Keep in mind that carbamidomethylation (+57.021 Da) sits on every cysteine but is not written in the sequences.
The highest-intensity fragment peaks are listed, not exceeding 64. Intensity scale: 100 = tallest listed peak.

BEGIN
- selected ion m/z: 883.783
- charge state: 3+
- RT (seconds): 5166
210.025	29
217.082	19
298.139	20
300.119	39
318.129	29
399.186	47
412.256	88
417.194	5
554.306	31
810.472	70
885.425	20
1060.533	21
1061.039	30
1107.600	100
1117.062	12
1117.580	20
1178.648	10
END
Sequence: SETVLSNNDKPSAQAPAEPVTTPPAK [90%]
Molecular formula: C113H185N31O42; Bond coverage: 8 of 25; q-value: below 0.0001; Organism: Pseudomonas putida; Neutral mass: 2648.327 Da; Residues whose order the peaks leave open: S1-E2, S6-Q14, P16-E18, P19-T22, P23-K26
Explained peaks: b2 at 217.082, int(PAE) at 298.139, b3-18 at 300.119, b3 at 318.129, b4-18 at 399.186, y4 at 412.256, b4 at 417.194, y11^2 at 554.306, y8 at 810.472, y21^2 at 1060.533, y21^2 M+1 at 1061.039, y11 at 1107.600, y12 at 1178.648

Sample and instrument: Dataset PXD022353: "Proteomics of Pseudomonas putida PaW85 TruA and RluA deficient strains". Material from Pseudomonas putida KT2440 was analysed. Conditions of this sample: strain: PaW85 (KT2440 isogenic); material: whole cells; genotype: rluA deletion; medium: M9 glucose + casamino acids; time: mid-log phase. Digestion enzyme: trypsin. Data acquired on LTQ Orbitrap XL.